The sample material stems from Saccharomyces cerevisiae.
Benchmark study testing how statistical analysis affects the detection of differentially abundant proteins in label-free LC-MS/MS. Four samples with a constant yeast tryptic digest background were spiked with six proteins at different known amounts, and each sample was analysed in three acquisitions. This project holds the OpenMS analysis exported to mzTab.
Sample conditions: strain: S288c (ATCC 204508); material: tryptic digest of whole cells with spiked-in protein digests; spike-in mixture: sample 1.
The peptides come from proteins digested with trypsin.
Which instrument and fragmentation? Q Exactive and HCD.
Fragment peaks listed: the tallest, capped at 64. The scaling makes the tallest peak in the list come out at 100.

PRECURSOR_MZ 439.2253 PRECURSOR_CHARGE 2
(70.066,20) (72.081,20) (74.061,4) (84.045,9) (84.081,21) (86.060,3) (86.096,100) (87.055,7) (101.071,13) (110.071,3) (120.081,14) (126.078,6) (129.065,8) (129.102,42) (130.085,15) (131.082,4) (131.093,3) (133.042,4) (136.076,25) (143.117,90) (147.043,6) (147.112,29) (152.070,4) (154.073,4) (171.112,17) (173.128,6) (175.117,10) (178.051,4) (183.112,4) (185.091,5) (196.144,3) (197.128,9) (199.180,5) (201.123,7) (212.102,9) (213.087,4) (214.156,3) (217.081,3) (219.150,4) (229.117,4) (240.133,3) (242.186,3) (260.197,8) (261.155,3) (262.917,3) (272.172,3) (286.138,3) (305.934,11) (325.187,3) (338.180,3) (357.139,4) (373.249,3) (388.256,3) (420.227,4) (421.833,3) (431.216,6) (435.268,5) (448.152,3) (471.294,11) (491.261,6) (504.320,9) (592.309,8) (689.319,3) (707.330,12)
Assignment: GLDTAC[+57.0215]IK 0.99
PTMs: carbamidomethylation on C6; Backbone bonds with an ion: 6 of 7; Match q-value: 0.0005; Measured neutral mass: 876.436 Da; Residues the ladder does not order: G1-L2
Identified fragments: imm. T (74.06) | imm. K-NH3 (84.08) | imm. L/I (86.10) | y1-H2O (129.10) | y1-NH3 (130.09) | imm. C(cam) (133.04) | a2 (143.12) | y1 (147.11) | b2 (171.11) | internal LD-CO (201.12) | internal DT (217.08) | internal LD (229.12) | y2-H2O (242.19) | y2 (260.20) | b3 (286.14) | y3 (420.23) | y4 (491.26) | y5 (592.31) | y6-H2O (689.32) | y6 (707.33)